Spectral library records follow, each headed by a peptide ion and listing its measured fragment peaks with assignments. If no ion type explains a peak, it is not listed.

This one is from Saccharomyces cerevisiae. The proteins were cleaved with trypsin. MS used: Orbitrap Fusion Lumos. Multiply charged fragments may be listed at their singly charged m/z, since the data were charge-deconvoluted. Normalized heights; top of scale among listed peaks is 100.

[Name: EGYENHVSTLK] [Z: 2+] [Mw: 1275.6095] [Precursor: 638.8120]
      M/Z    RA (%)       ion
 999.4175        34   b9-H2O+
 927.4889        44       y8+
 798.4484        41       y7+
 712.2681        31   b6-H2O+
 684.4073        30       y6+
 629.8087       100 parent-H2O++
 574.2896        37     y10++
 547.3452        23       y5+
 448.2771        37       y4+
P(correct): 0.99

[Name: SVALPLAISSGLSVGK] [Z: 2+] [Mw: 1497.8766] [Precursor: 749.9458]
      M/Z    RA (%)       ion
1312.7853         5      y14+
1128.6646       100      y12+
1031.6129         8      y11+
 918.5282        19      y10+
 847.4908         9       y9+
 734.4062        16       y8+
 647.3743         6       y7+
 395.2667         4  int ALPL
 390.2360         4       y4+
 371.2304         5       b4+
 343.2345         4       a4+
 282.1817         7   int ALP
 258.1452        63       b3+
 240.1347         4   b3-H2O+
 211.1444         6    int LP
 187.1079        22       b2+
 183.1494         6 int LP-CO
P(correct): 0.99

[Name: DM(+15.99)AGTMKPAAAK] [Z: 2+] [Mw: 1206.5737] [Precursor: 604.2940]
      M/Z    RA (%)       ion
1061.4695        22      b11+
 945.5190       100      y10+
 874.4807        56       y9+
 817.4586        24       y8+
 716.4086        35       y7+
 595.2879        34 parent-H2O++
 585.3740        37       y6+
 473.2646        34     y10++
 457.2776        96       y5+
 391.1275        13       b4+
 334.1066        16       b3+
 311.1717        22  int PAAA
 270.1087        17 b3-CH4SO+
 263.0698        73       b2+
 240.1349        29   int PAA
 218.1498        33       y2+
 199.0712        23 b2-CH4SO+
P(correct): 0.99

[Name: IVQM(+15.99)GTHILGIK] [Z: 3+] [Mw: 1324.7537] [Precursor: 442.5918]
      M/Z    RA (%)       ion
1212.6797        16      y11+
1096.5901        80  y10-NH3+
 985.5508        40       y9+
 921.5537        35 y9-CH4SO+
 838.5159        46       y8+
 680.4467        23       y6+
 548.3043        39 y10-H2O++
 543.3878        17       y5+
 430.3035        37       y4+
 317.2190        30       y3+
 213.1602        21       b2+
 185.1652       100       a2+
P(correct): 0.99

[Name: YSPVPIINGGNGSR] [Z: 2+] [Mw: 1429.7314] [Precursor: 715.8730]
      M/Z    RA (%)       ion
1180.6439         5      y12+
 984.5225       100      y10+
 967.5005         2  y10-NH3+
 887.4720         2       y9+
 774.3861        10       y8+
 661.3021         8       y7+
 547.2593         2       y6+
 447.2226         2       b4+
 419.2293         3       a4+
 348.1554         2       b3+
 330.1447         7   b3-H2O+
 284.1608         2   int SPV
 251.1022         1       b2+
 223.1086         2       a2+
 211.1439         3    int PI
 197.1285         4    int PV
 183.1489         5 int PI-CO
P(correct): 0.99

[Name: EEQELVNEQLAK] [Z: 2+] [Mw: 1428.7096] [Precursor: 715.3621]
      M/Z    RA (%)       ion
1171.6316        14      y10+
1154.6042        13  y10-NH3+
1153.6226        25  y10-H2O+
1043.5736        51       y9+
1025.5604        10   y9-H2O+
 914.5311        71       y8+
 801.4473       100       y7+
 702.3788        95       y6+
 685.3528        12   y6-NH3+
 611.2668         8   b5-H2O+
 588.3358        16       y5+
 570.3256         5   y5-H2O+
 516.1946        12       b4+
 498.1840        48   b4-H2O+
 485.2360        12  int NEQL
 459.2932        16       y4+
 442.2663         8   y4-NH3+
 387.1522        12       b3+
 372.1523        18   int NEQ
 371.1932        10   int QEL
 369.1414        63   b3-H2O+
 353.1831         6 int QEL-H2O
 343.1622         6   int VNE
 331.2346        17       y3+
 259.0927        12       b2+
 258.1088        50    int EQ
 244.0930         9    int NE
 241.0822        50   b2-H2O+
 240.0982        17 int EQ-H2O
 231.0978        17       a2+
 218.1501        18       y2+
P(correct): 0.99